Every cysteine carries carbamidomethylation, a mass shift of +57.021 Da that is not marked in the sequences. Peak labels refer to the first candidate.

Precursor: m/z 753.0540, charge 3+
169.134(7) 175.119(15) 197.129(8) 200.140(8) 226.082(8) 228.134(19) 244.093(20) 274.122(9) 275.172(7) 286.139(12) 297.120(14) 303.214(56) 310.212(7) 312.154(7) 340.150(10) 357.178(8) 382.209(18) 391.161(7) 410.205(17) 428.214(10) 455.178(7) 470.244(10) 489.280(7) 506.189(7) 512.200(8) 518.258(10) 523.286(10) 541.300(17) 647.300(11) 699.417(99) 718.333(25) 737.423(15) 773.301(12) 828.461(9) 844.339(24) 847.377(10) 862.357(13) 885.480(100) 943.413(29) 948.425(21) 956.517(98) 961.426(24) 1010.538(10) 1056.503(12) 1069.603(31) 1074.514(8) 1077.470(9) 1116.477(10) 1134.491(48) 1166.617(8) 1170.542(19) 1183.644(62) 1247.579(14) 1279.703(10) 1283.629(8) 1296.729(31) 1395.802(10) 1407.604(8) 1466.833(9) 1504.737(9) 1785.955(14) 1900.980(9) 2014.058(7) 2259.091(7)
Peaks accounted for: 175.119 is y1 +R | 303.214 is y2 +K | 489.280 is y4 +AD | 699.417 is y6 +PI | 828.461 is y7 +E | 885.480 is y8 +G | 956.517 is y9 +A | 1069.603 is y10 +L | 1183.644 is y11 +N | 1296.729 is y12 +I | 1395.802 is y13 +V | 1466.833 is y14 +A | 1785.955 is y17 +GFD | 1900.980 is y18 +D | 2014.058 is y19 +L | 244.093 is b2 +QD | 357.178 is b3 +L | 862.357 is b8 | 961.426 is b9 +V | 1074.514 is b10 +I | 470.244 is y9-NH3++ | 1166.617 is y11-NH3 | 1279.703 is y12-NH3 | 226.082 is b2-H2O | 340.150 is b3-NH3 | 455.178 is b4-NH3 | 512.200 is b5-NH3 | 943.413 is b9-H2O | 1056.503 is b10-H2O | 1170.542 is b11-H2O | 1283.629 is b12-H2O | 200.140 is IN-CO internal | 228.134 is IN internal | 286.139 is LDG internal | 391.161 is GFDA internal
Sequences that fit: {"QDLDGFDAVINLAGEPIADKR": 0.99}
Calculated monoisotopic mass: 2256.1386 Da
Error: +0.7 ppm
Bonds covered: 15 of 20
Species: Enterobacter cloacae
Observed mass: 2256.140 Da

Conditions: Origin (species): Enterobacter cloacae. Cells treated overnight with probe plus NV716 were bead-lysed, clicked to desthiobiotin-PEG3-azide and enriched on streptavidin. Proteins ran briefly into a NuPAGE gel and were trypsin digested. LC-MS/MS ran on a Q Exactive Plus with HCD, label-free quantification. Sample conditions: strain: ATCC 23355; material: cell lysate; extract: streptavidin enrichment of click-labelled proteins. Digestion protease: trypsin. The data come from Q Exactive Plus. Fragment m/z values are singly charged equivalents where a charge could be assigned, and as recorded otherwise.